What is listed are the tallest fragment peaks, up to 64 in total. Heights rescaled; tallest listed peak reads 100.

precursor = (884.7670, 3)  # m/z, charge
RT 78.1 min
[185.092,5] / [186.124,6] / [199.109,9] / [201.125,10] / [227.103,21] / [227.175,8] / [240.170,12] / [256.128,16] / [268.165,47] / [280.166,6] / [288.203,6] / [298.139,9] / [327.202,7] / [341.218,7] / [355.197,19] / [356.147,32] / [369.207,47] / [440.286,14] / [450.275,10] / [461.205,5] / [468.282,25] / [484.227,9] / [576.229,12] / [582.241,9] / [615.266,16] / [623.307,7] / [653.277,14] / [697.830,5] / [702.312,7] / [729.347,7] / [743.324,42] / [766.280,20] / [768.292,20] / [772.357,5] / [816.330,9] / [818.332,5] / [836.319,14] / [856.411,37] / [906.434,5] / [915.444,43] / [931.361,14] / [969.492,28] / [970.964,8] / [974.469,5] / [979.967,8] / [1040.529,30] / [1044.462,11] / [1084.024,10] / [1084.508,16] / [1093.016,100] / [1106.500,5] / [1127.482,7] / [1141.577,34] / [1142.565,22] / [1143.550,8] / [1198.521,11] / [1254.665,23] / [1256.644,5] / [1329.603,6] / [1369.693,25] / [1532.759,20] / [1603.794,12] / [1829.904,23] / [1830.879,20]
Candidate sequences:
* LSPAVPEEPEAYDLTALIQMDGHR, 99%
Share of listed intensity explained: 74% | Neutral mass: 2651.279 Da
Assignments:
  484.23 y4
  615.27 y5
  743.32 y6
  856.41 y7
  969.49 y8
  1040.53 y9
  1141.58 y10
  1254.67 y11
  1369.69 y12
  1532.76 y13
  1603.79 y14
  1829.90 y16
  915.44 y16²⁺
  979.97 y17²⁺
  1093.02 y19²⁺
  1142.57 y20²⁺
  201.13 b2
  468.28 b5
  906.43 y16-H2O²⁺
  970.96 y17-H2O²⁺
  1084.02 y19-H2O²⁺
  1084.51 y19-NH3²⁺
  280.17 b3-H2O
  450.28 b5-H2O
  440.29 a5
  185.09 internal-SP
  199.11 internal-PE-CO
  227.10 internal-PE
  227.18 internal-LI
  256.13 internal-SPA
  268.17 internal-PAV
  298.14 internal-PEA
  355.20 internal-SPAV
  356.15 internal-PEE
  461.21 internal-PEAY
  576.23 internal-PEAYD
  582.24 internal-PEEPE
  623.31 internal-PAVPEE
  653.28 internal-PEEPEA

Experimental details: The biological source of the sample is Cricetulus griseus. The sample: strain: CHO cells; material: cells; extract: cell surface capture N-glycopeptides (biotin hydrazide, streptavidin, PNGaseF release). The digestion used trypsin. Note that the instrument was Q Exactive HF-X.